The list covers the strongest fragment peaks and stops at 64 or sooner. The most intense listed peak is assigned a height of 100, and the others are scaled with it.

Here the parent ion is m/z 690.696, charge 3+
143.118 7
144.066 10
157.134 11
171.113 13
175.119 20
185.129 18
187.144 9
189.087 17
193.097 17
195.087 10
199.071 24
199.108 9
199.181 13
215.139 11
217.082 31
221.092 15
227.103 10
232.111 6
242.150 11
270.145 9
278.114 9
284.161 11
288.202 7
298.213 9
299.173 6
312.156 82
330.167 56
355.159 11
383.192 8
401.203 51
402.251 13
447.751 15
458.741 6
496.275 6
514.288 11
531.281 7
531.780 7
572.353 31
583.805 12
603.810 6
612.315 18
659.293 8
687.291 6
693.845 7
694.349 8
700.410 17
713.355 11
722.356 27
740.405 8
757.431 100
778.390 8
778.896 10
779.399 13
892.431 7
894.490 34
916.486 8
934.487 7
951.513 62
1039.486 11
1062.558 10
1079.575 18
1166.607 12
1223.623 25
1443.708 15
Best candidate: DTLALIGYGSQGHGQGLNLR, probability 99%
PTMs: none | Chemical formula: C89H144N28O29 | Theoretical neutral mass: 2069.0654 Da | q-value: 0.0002 | From protein: Ketol-acid reductoisomerase, mitochondrial (MMYC01_202957, A0A175WE38) | Residues: 88-107 | Measured neutral mass: 2069.066 Da | Peptide ends: one end was not made by the enzyme | Stretches of unproven order: D1-T2, G16-L17
Assignments:
143.12	internal IG-CO
157.13	internal LA-CO
171.11	internal IG
175.12	y1+
185.13	internal LA
187.14	internal TL-CO
189.09	a2+
193.10	internal GY-CO
195.09	internal GH
199.07	b2-H2O+
215.14	internal TL
217.08	b2+
221.09	internal GY
278.11	internal GYG
288.20	y2+
298.21	internal LAL
299.17	internal QGL
312.16	b3-H2O+
330.17	b3+
383.19	b4-H2O+
401.20	b4+
402.25	y3+
447.75	y8++
496.28	b5-H2O+
514.29	b5+
531.78	y10-NH3++
572.35	y5+
583.81	y11++
603.81	y12-NH3++
612.32	y12++
693.85	y13++
694.35	y13++ iso1
700.41	y6+
713.36	y14-H2O++
722.36	y14++
740.41	y7-NH3+
757.43	y7+
778.90	y15++
779.40	y15++ iso1
894.49	y8+
934.49	y9-NH3+
951.51	y9+
1079.58	y10+
1166.61	y11+
1223.62	y12+
1443.71	y14+

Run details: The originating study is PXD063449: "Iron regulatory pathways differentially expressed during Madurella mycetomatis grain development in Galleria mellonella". The sample comes from Madurella mycetomatis. Conditions of this sample: strain: MM55; material: mycelia; treatment: iron limitation; time: 7 days; medium: iron-deplete yeast nitrogen base with glucose and glutamine, pH 6.5; extract: SDS lysate, FASP tryptic digest. enzyme=trypsin. For these measurements the instrument was Q Exactive and fragmentation was done by HCD.